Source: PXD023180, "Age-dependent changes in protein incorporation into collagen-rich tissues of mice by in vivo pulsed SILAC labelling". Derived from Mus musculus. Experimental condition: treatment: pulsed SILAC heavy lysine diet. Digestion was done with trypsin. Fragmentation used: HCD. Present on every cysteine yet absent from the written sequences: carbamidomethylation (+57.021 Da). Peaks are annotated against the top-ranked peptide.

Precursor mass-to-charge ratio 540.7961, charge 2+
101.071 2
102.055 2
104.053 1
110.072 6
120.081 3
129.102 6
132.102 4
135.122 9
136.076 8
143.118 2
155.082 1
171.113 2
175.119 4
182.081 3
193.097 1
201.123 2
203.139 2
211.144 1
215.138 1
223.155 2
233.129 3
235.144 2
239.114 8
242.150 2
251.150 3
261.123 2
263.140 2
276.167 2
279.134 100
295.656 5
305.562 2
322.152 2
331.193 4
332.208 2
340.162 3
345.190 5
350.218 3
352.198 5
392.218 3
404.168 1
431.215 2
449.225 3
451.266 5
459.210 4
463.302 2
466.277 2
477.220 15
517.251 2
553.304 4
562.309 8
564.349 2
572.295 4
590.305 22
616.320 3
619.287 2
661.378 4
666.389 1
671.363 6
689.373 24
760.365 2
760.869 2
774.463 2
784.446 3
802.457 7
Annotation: imm H = 110.072, imm Y = 136.076, y1 = 182.081, IP internal = 211.144, HI-CO internal = 223.155, b2 = 239.114, HI internal = 251.150, y2-H2O = 261.123, y2 = 279.134, b5²⁺ = 295.656, b3-H2O = 322.152, b3 = 340.162, b6²⁺ = 345.190, HIV internal = 350.218, THI internal = 352.198, y3 = 392.218, a4 = 449.225, THIV internal = 451.266, b4-H2O = 459.210, HIVI internal = 463.302, b4 = 477.220, a5 = 562.309, b5-H2O = 572.295, b5 = 590.305, a6 = 661.378, b6-H2O = 671.363, b6 = 689.373, a7 = 774.463, b7-H2O = 784.446, b7 = 802.457
Leading candidate: THTHIVIPY
P(correct): 0.99
Molecular formula: C51H77N13O13 | Calculated monoisotopic mass: 1079.5764 Da | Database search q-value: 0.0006 | Source protein: Amyloid-beta precursor protein (App, P12023) | Residues: 107-115 | Taxon: Mus musculus